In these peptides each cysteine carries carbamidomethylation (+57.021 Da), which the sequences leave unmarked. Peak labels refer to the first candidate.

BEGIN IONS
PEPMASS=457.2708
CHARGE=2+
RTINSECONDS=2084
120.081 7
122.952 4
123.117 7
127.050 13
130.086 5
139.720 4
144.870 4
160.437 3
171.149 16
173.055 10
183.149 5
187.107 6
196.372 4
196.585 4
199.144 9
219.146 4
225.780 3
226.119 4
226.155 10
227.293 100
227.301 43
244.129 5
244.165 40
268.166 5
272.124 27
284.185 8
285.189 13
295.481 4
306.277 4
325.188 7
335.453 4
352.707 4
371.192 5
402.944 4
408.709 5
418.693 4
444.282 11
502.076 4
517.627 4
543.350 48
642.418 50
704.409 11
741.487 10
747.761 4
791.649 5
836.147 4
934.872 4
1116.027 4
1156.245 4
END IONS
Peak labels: 642.418 is y(6), 543.350 is y(5), 244.165 is y(2), 272.124 is b(3), 444.282 is y(4), 173.055 is b(2), 226.155 is y(2)-H2O, 741.487 is y(7), 244.129 is a(3), 130.086 is y(1)-NH3, 371.192 is b(4)
Sequences that fit: {"GDVVVSLPK": 0.99}
Chemical formula: C41H72N10O13
Calculated mass: 912.5280 Da
Backbone bonds with an ion: 5 of 8
Protein: Neuroblast differentiation-associated protein AHNAK (AHNAK, Q09666)
Residues: 3687-3695
Protein's organism: Homo sapiens
Residues whose order the peaks leave open: G1-D2, S6-L7, P8-K9

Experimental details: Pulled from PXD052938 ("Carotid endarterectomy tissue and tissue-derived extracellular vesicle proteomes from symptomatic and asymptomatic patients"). Biological source: Homo sapiens. The protease used was trypsin. These are HCD spectra acquired on Orbitrap Exploris 480.